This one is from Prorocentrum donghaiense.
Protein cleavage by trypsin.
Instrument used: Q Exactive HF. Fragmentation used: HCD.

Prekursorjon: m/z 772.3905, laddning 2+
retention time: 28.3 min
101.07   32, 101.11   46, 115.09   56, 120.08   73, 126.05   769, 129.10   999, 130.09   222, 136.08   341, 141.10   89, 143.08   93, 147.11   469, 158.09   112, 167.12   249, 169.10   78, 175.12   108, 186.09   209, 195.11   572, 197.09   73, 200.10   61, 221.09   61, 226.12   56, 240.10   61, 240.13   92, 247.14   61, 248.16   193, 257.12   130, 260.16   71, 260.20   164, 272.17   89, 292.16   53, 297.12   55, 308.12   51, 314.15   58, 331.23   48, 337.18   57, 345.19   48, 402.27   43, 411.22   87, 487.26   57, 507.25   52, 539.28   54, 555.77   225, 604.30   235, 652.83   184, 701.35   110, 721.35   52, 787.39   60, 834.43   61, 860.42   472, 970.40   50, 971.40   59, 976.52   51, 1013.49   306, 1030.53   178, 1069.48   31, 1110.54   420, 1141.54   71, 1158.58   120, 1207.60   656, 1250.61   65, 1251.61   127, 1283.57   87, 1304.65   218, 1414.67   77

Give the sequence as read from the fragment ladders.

Precursor m/z = 772.3905, charge = 2+, neutral mass = 1542.766 Da.

The y ladder begins at 19.018 (water plus a proton) and is read from the C-terminus:
y1 147.11: +128.09 = K
y2 248.16: +101.05 = T
y3 411.22: +163.06 = Y
y? 539.28: +128.06 = tentatively Q, or A + G, order unknown
y? 787.39: +248.11 = tentatively F + T, order unknown
y? 1013.49: +226.10 = tentatively E + P, order unknown
y? 1110.54: +97.05 = P
y? 1207.60: +97.06 = P
y? 1304.65: +97.05 = P
MH+ - last y ion: 239.12 = a gap of unknown composition

b ladder, read from the N-terminal end, beginning with a proton (1.007):
b2 143.08: +142.07 = maybe A + A
b3 240.13: +97.05 = P
b4 337.18: +97.05 = P

These steps get as far as <gap 142.07>PPPP<gap 226.10><gap 248.11><gap 128.06>YTK, leaving the gaps open.

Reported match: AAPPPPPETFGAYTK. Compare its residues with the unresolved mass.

Gap 142.07 -> AA (142.074)
Gap 226.10 -> PE (226.095)
Gap 248.11 -> TF (248.116)
Gap 128.06 -> GA (128.059)
Whole peptide: calculated 1542.772 Da, measured 1542.766.

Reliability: 0.99
Ion assignments: Imm-K = 101.11, a(2) = 115.09, Imm-F = 120.08, y(1)-18 = 129.10, y(1)-17 = 130.09, Imm-Y = 136.08, internal AP-28 = 141.10, b(2) = 143.08, y(1) = 147.11, internal PP-28 = 167.12, internal AP = 169.10, internal PP = 195.11, b(3) = 240.13, y(2) = 248.16, internal PPP = 292.16, b(4) = 337.18, y(3) = 411.22, y(9)(2+) = 507.25, y(5) = 539.28, y(10)(2+) = 555.77, y(11)(2+) = 604.30, y(12)(2+) = 652.83, y(13)(2+) = 701.35, y(7) = 787.39, y(9) = 1013.49, y(10) = 1110.54, y(11) = 1207.60, y(12) = 1304.65